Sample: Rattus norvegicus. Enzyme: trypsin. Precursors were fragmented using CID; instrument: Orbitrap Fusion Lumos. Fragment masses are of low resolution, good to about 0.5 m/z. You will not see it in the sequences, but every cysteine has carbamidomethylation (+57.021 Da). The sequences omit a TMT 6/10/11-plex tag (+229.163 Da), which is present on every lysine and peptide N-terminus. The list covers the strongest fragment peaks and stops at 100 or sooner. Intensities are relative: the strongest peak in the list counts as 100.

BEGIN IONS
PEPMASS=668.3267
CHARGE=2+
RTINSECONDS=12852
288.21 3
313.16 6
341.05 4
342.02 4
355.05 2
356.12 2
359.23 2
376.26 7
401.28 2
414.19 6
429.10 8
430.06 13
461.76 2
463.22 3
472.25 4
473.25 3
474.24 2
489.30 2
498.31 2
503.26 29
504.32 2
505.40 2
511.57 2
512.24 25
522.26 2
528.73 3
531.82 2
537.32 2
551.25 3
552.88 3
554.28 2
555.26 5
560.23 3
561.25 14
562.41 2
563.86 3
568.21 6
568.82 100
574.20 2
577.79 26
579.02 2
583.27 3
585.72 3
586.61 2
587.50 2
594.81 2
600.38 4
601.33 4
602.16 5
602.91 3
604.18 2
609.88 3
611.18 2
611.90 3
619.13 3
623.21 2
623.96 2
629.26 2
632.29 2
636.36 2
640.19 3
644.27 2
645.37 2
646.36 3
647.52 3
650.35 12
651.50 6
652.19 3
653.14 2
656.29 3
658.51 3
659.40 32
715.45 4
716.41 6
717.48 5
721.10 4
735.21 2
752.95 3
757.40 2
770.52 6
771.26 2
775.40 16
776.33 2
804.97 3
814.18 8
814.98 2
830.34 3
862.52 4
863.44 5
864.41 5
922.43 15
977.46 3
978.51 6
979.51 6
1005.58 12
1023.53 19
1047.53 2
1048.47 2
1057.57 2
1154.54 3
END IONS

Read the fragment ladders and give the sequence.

The precursor, m/z 668.3267 with charge state 2+, has neutral mass 1334.639 Da.

Here is the y series, read from the C-terminus and starting from water plus a proton (19.018):
y2 313.16: +294.14 = a gap (could be F + F, or F + M(+15.99), or M + Y, or M(+15.99) + M(+15.99), in either order)
y3 414.19: +101.03 = T
y? 814.18: +399.99 = a stretch of undetermined residues
y? 977.46: +163.28 = Y
From the end of the y ladder to the whole peptide (MH+): 358.19 = E with the terminal +229.16

Beginning at a proton (1.007), read the b ions from the N-terminus:
b1 359.23: +358.22 = E with the terminal +229.16
b? 775.40: +416.17 = a stretch of undetermined residues
b? 922.43: +147.03 = F
b? 1023.53: +101.10 = T
b? 1154.54: +131.01 = M
Between the last b ion and the whole peptide (MH+ - H2O): 163.10 = Y

Across the two ladders, b 775.40 to the complement of y 814.18: 252.93 = a gap (could be P + R, in either order)

Result: EY[252.93]FTMY, incomplete where a mass is shown.

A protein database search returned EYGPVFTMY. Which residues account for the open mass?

GPV weighs 253.143, for the gap of 252.93.
Its calculated mass is 1334.642 Da, and the precursor gives 1334.639.

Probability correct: 0.99
What each peak is: y2 at 313.16 | b1 at 359.23 | y3 at 414.19 | a3 at 551.25 | y4 or b3-H2O at 561.25 | prec-H2O²⁺ at 659.40 | b5 at 775.40 | b5 iso1 at 776.33 | y7 at 814.18 | b6 at 922.43 | y8 at 977.46 | b7-H2O at 1005.58 | b7 at 1023.53 | b8 at 1154.54